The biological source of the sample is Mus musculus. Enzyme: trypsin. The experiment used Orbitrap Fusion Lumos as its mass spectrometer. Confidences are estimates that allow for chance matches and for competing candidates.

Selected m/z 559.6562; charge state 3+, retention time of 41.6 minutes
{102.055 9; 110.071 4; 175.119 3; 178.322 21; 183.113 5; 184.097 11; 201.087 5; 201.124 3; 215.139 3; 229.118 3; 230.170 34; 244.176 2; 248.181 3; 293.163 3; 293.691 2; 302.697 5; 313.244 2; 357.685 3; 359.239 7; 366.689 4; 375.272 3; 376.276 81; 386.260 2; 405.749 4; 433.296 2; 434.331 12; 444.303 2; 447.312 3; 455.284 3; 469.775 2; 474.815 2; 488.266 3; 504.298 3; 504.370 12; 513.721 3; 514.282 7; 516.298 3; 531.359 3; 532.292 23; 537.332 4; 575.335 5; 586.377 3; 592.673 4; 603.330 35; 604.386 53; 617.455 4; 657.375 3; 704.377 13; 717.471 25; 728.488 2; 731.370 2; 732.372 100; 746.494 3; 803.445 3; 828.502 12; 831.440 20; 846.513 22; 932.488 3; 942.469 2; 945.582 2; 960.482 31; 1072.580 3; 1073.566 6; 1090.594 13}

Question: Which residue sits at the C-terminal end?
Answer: Lysine, i.e. K.

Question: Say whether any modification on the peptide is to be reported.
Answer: Yes. Modification(s): a TMT 6/10/11-plex tag on the N-terminus, succinylation on K10 and a TMT 6/10/11-plex tag on K11.

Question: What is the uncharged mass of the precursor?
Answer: 1675.947 Da, which is the difference m/z − 1.00728 multiplied by 3.

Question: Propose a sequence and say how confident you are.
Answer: (+229.16)-GSGTAEVELK(+100.02)K(+229.16), 0.90

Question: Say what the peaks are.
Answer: 102.055 -> immonium E, 201.087 -> internal-AE, 201.124 -> internal-EV-CO, 229.118 -> internal-EV, 230.170 -> intact tag, 302.697 -> y2++, 359.239 -> y3++, 376.276 -> y1, 504.298 -> a4, 514.282 -> b4-H2O, 532.292 -> b4, 575.335 -> a5, 586.377 -> y2-H2O, 603.330 -> b5, 604.386 -> y2, 704.377 -> a6, 717.471 -> y3, 732.372 -> b6, 803.445 -> a7, 828.502 -> y4-H2O, 831.440 -> b7, 846.513 -> y4, 932.488 -> a8, 942.469 -> b8-H2O, 945.582 -> y5, 960.482 -> b8, 1073.566 -> b9

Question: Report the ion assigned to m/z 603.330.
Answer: m/z: 603.330 | Ion: b5 | Description: the first 5 residues (GSGTA), charge 1+

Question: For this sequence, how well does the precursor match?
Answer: m/z calculated: 559.6539. Resulting error: +4.1 ppm.

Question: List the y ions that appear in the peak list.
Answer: y1, y2, y3, y4 and y5.